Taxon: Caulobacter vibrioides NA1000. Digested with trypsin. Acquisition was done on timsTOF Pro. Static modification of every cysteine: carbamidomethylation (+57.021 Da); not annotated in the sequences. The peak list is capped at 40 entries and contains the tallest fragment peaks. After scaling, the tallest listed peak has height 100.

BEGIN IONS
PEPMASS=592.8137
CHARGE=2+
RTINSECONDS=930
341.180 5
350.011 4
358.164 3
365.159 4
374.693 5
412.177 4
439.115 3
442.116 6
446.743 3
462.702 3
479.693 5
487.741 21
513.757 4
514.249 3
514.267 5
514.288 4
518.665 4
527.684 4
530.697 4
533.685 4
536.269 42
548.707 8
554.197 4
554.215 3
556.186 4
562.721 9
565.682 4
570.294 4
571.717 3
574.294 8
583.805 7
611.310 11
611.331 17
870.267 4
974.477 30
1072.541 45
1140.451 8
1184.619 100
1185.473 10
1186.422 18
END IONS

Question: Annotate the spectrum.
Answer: 514.267 (y5); 611.331 (y6); 374.693 (y7++); 974.477 (y9); 487.741 (y9++); 536.269 (y10++); 574.294 (b5); 583.805 (parent-H2O++); 1184.619 (parent)

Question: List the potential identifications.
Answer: LPPEHPGPQGR (0.99)